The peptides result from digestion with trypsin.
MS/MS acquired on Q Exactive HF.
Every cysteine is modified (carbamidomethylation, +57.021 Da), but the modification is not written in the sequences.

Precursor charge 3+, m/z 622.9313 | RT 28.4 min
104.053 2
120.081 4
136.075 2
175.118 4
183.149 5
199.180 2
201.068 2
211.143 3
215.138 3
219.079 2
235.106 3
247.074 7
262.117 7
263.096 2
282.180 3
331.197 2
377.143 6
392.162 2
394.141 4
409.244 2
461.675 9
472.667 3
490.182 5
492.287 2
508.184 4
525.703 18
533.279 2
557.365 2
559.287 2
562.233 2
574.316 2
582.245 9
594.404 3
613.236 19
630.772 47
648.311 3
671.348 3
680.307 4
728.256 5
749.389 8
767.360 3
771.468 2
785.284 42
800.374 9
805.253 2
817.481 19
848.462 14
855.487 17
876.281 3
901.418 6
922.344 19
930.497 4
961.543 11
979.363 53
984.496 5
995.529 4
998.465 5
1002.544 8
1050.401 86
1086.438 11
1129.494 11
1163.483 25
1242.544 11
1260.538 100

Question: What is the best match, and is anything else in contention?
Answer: MDFNVPIAGHGDCYDR
Est. probability: 99%

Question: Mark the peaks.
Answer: y1 175.118; y4 613.236; y5 728.256; y6 785.284; y7 922.344; y7^2 461.675; y8 979.363; y8^2 490.182; y9 1050.401; y9^2 525.703; y10 1163.483; y10^2 582.245; y11 1260.538; y11^2 630.772; y12^2 680.307; b2 247.074; b3 394.141; b4 508.184; a2 219.079; int. PI-CO 183.149; int. PI 211.143; int. FN 262.117; int. PIA 282.180; int. DFN 377.143; int. PIAGHG 533.279; M immonium 104.053; F immonium 120.081; Y immonium 136.075

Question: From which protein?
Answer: NADH dehydrogenase subunit 7 (PPAR00522_LOCUS17331, A0A7S0VKR5, Polytomella parva), residues 311 to 326.

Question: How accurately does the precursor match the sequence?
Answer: m/z calculated: 622.9348. Resulting error: -5.6 ppm.